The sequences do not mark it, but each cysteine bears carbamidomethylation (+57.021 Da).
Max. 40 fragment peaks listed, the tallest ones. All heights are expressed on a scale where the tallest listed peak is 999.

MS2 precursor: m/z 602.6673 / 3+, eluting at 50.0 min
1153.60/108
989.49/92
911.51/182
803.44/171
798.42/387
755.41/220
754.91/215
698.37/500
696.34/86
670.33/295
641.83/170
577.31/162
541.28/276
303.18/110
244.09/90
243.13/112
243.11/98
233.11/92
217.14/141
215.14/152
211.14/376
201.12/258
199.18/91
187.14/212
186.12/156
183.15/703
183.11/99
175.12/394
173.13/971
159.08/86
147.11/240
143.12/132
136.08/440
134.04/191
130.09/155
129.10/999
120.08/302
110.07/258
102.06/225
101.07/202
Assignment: SLPLLENQIKETHQR 0.99
Modifications: none; Molecular formula: C78H132N24O25; Monoisotopic mass: 1804.9795 Da; Mass error: +0.3 ppm; Species: Homo sapiens; Neutral mass: 1804.980 Da; Residues the ladder does not order: S1-L2, N7-Q8, T12-H13
Assignments:
a2: 173.13
internal-LP-CO: 183.15
y11++: 698.37
y1: 175.12
y6: 798.42
internal-LP: 211.14
y5: 670.33
y4: 541.28
immonium H: 110.07
b2: 201.12
immonium E: 102.06
y12++ 13C: 755.41
y12++: 754.91
immonium Q: 101.07
y7: 911.51
y13++: 803.44
y10++: 641.83
y9++: 577.31
internal-LE-CO: 215.14
internal-LE: 243.13
y2: 303.18
y9: 1153.60
b2-H2O: 183.11
internal-NQ: 243.11
internal-EN: 244.09

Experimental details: Sample organism: Homo sapiens. Sample conditions: material: peripheral blood mononuclear cells; treatment: inflammatory stimulation; extract: cytoplasmic protein fraction; method: Q Exactive, shotgun LC-MS/MS. For digestion, trypsin was used. The spectra were recorded with HCD fragmentation.